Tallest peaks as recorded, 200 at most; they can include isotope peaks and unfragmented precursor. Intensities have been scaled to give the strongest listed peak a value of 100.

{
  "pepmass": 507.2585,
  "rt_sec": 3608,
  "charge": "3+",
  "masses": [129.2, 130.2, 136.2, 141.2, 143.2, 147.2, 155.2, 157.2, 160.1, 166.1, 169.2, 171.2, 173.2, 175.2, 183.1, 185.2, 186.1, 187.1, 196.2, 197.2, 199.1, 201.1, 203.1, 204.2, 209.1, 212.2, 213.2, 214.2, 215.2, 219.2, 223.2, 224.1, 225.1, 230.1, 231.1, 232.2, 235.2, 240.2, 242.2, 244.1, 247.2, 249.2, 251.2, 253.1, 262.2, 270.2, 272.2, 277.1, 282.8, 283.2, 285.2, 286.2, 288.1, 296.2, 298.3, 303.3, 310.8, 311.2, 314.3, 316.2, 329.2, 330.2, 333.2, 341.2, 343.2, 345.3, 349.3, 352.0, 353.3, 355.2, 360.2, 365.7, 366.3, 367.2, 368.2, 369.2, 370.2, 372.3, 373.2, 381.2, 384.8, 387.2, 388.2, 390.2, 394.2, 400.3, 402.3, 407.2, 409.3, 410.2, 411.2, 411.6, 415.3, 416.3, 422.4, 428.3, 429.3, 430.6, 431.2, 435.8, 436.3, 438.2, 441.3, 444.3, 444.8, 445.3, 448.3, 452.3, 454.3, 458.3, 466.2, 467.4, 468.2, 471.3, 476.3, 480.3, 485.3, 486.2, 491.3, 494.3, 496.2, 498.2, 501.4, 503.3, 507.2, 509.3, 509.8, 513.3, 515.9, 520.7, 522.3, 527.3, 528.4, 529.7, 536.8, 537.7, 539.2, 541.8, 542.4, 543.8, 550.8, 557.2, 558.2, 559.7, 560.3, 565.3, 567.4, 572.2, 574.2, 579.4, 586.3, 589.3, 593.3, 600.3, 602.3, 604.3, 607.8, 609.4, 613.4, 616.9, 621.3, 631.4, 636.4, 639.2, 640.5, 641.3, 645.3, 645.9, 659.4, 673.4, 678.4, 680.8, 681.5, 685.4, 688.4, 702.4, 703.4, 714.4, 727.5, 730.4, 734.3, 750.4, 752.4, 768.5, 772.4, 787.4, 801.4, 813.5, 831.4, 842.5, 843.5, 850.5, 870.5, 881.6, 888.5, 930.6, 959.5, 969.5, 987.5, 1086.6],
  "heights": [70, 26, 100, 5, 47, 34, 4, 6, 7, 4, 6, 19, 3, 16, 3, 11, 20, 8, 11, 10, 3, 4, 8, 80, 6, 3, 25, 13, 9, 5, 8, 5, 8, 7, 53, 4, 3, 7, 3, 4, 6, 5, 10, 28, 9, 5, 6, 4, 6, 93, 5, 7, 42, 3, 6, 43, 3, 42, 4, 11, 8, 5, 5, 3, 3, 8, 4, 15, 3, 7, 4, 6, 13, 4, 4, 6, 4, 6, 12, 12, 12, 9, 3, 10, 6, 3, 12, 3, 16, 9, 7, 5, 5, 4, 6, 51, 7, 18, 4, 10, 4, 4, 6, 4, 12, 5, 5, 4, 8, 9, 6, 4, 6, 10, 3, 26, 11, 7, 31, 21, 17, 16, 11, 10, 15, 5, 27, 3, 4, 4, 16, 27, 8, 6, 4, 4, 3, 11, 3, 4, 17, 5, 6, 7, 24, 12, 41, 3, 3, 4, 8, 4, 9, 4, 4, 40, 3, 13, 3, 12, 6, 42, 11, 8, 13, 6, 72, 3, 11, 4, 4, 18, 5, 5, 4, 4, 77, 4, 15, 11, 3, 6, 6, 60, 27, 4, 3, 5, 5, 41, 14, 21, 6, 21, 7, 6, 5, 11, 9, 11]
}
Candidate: (fo)-MAGVDHIHAGTVVGK
Confidence in the match: 80%
Precursor neutral mass: 1518.754 Da
Peak assignments: y1-H2O = 129.2, y1 = 147.2, b1 = 160.1, y2-H2O = 186.1, a2 = 203.1, y2 = 204.2, b2 = 231.1, b3 = 288.1, y3 = 303.3, y7++ = 316.2, y8++ = 384.8, b4 = 387.2, b4 iso1 = 388.2, y4 = 402.3, y5-H2O = 485.3, y5 = 503.3, b11-H2O++ = 550.8, y6 = 560.3, y11++ = 567.4, b12++ = 609.4, y12++ = 616.9, y7 = 631.4, b6 = 639.2, y13++ = 645.3, b7 = 752.4, y8 = 768.5, y9 = 881.6

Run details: Sample species: Prymnesium parvum. Sample details: strain: 12B1; material: lyophilized cell pellet; extract: tryptic peptides (urea/SDS lysate). Digested with trypsin. Instrument: Orbitrap Fusion; fragmentation: HCD. Fragment m/z values are accurate only to about 0.5.